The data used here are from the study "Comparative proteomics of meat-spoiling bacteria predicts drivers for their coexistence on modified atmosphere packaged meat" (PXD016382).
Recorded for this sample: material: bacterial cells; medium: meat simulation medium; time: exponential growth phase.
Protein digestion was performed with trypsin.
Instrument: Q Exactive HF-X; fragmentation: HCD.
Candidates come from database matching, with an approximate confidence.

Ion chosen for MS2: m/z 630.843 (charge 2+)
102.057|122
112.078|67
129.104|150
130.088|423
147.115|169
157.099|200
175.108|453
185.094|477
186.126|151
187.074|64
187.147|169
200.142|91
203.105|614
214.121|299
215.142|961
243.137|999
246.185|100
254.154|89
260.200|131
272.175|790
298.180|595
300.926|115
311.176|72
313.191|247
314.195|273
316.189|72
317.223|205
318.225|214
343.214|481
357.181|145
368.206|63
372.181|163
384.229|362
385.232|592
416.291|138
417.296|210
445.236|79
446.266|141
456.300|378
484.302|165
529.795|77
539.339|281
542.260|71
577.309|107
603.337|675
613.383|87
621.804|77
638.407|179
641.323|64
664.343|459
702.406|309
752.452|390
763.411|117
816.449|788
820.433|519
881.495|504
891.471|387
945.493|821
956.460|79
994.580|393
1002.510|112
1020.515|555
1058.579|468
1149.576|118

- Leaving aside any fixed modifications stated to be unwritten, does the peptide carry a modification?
  Yes, it is modified: oxidation on M7.

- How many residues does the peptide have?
  A total of 11 residues.

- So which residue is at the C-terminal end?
  R, arginine.

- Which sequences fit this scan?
  TTLENVM(ox)LAPR
Conf.: 0.99

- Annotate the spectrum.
  272.175 y2+
343.214 y3+
456.300 y4+
603.337 y5+
702.406 y6+
816.449 y7+
945.493 y8+
1058.579 y9+
529.795 y9++
203.105 b2+
316.189 b3+
445.236 b4+
539.339 y5-CH4SO+
638.407 y6-CH4SO+
752.452 y7-CH4SO+
881.495 y8-CH4SO+
994.580 y9-CH4SO+
185.094 b2-H2O+
298.180 b3-H2O+
641.323 b6-NH3+
175.108 a2+
357.181 int(LEN)
102.057 imm. E